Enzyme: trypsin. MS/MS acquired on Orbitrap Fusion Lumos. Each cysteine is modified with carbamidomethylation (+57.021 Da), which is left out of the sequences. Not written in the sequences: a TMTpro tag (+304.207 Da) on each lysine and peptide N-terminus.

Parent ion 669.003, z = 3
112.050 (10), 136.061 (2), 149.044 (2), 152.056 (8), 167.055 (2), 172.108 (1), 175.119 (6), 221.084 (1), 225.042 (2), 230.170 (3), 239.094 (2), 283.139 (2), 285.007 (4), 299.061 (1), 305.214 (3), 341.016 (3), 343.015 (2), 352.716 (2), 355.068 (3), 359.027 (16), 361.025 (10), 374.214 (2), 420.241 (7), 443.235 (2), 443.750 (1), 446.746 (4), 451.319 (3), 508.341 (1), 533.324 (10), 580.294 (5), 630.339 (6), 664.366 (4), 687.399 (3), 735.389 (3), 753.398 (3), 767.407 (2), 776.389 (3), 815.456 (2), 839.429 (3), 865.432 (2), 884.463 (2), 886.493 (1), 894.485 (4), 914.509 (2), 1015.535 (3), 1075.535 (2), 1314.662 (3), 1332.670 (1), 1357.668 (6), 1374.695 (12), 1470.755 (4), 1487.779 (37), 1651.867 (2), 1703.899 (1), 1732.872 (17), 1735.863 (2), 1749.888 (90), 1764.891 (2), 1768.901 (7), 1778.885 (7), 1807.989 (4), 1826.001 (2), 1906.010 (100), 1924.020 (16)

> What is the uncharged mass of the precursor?
2003.987 Da, the result of (m/z minus 1.00728) times 3.

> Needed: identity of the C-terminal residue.
Arginine, R.

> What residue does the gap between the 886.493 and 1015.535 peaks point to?
The residue matching the gap of 129.042 is glutamate (E), residue mass 129.043.

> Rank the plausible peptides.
{"DLPGQAEVGRHS(+79.97)QAR": "very strong, 99%"}

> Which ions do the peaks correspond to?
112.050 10 unassigned
136.061 2 unassigned
149.044 2 unassigned
152.056 8 unassigned
167.055 2 unassigned
172.108 1 unassigned
175.119 6 y1
221.084 1 unassigned
225.042 2 unassigned
230.170 3 unassigned
239.094 2 unassigned
283.139 2 internal PGQ
285.007 4 unassigned
299.061 1 unassigned
305.214 3 whole tag
341.016 3 unassigned
343.015 2 unassigned
352.716 2 unassigned
355.068 3 unassigned
359.027 16 unassigned
361.025 10 unassigned
374.214 2 y3
420.241 7 b1
443.235 2 y4-H3PO4
443.750 1 unassigned
446.746 4 y8-H3PO4++
451.319 3 unassigned
508.341 1 unassigned
533.324 10 b2
580.294 5 y5-H3PO4
630.339 6 unassigned
664.366 4 b10++
687.399 3 b4
735.389 3 unassigned
753.398 3 unassigned
767.407 2 b12-H3PO4++
776.389 3 unassigned
815.456 2 b5
839.429 3 unassigned
865.432 2 unassigned
884.463 2 unassigned
886.493 1 b6
894.485 4 unassigned
914.509 2 unassigned
1015.535 3 b7
1075.535 2 unassigned
1314.662 3 unassigned
1332.670 1 unassigned
1357.668 6 unassigned
1374.695 12 y13-H3PO4
1470.755 4 unassigned
1487.779 37 y14-H3PO4
1651.867 2 unassigned
1703.899 1 unassigned
1732.872 17 unassigned
1735.863 2 unassigned
1749.888 90 unassigned
1764.891 2 unassigned
1768.901 7 unassigned
1778.885 7 unassigned
1807.989 4 unassigned
1826.001 2 unassigned
1906.010 100 unassigned
1924.020 16 unassigned

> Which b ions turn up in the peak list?
b1, b2, b4, b5, b6, b7 and b10.

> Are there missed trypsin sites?
Cleavage did not occur after R10; the total is 1.